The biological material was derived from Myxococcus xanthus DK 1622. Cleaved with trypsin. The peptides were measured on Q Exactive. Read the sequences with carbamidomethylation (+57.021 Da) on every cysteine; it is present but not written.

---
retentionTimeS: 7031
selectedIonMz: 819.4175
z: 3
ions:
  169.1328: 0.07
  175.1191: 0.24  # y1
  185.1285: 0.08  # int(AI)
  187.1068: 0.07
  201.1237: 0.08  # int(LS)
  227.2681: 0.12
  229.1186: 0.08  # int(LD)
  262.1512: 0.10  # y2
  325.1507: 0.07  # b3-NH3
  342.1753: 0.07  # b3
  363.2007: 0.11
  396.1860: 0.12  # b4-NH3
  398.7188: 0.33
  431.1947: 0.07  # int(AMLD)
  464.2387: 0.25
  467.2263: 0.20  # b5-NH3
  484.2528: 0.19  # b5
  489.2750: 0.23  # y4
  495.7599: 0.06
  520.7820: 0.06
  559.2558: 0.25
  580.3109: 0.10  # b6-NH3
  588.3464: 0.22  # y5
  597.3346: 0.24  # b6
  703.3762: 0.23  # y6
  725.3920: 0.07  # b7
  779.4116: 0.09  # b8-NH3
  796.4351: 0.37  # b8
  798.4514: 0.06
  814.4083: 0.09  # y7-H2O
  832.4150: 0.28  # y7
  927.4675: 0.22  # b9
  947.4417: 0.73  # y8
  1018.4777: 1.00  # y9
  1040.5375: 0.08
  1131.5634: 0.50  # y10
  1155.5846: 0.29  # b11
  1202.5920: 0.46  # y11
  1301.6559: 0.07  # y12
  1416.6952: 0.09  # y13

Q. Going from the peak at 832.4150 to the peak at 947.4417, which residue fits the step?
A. The residue mass of aspartate (D) is 115.0269, which matches the gap of 115.0267.

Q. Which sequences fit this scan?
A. QNVAAIQAMLDVAIADEDVNLSR [0.99]